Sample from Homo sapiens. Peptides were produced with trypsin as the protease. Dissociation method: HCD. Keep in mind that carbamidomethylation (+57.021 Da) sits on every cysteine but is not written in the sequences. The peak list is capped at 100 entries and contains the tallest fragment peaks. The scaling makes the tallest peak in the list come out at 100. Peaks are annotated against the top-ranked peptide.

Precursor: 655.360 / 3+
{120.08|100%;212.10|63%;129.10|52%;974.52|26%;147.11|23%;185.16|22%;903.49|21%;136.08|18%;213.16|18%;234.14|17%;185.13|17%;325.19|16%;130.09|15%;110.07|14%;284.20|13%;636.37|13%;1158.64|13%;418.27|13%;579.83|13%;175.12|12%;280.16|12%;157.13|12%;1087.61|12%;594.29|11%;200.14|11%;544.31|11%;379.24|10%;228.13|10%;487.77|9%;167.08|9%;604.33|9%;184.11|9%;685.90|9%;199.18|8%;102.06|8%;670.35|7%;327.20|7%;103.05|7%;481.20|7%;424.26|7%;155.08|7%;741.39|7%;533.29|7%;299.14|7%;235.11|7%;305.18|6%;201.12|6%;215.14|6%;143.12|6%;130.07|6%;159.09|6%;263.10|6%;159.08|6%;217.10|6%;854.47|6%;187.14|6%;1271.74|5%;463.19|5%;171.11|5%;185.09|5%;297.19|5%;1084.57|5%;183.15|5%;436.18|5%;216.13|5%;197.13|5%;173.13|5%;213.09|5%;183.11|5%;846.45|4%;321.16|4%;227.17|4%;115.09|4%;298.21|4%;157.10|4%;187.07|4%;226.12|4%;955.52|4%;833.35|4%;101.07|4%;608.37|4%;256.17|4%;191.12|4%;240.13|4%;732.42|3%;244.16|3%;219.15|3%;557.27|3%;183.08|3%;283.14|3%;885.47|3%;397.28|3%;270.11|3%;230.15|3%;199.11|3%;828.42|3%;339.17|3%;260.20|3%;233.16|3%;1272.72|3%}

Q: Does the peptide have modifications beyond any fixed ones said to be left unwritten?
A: The answer is yes: cyclisation to pyroglutamate on the N-terminus.

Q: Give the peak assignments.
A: 101.07 [imm(Q)], 129.10 [y1-H2O], 130.09 [y1-NH3], 147.11 [y1], 155.08 [a2], 183.08 [b2], 201.12 [y4-NH3^2], 216.13 [y2-H2O], 234.14 [y2], 256.17 [internal ALA], 270.11 [b3], 284.20 [internal VIA], 298.21 [internal IAL], 299.14 [internal SPN], 305.18 [y3], 325.19 [internal PNI], 327.20 [internal NIV], 397.28 [internal IVIA], 418.27 [y4], 424.26 [internal PNIV], 463.19 [b5-H2O], 481.20 [b5], 487.77 [y10^2], 533.29 [y5], 544.31 [y11^2], 579.83 [y12^2], 594.29 [b6], 604.33 [y6], 608.37 [internal PNIVIA], 636.37 [y13^2], 685.90 [y14^2], 732.42 [y7], 885.47 [y9-H2O], 903.49 [y9], 974.52 [y10], 1087.61 [y11], 1158.64 [y12], 1271.74 [y13]

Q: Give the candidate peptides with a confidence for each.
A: [Gln->pyro-Glu]-QASPNIVIALAGNKADLASK
Assignment confidence: 0.90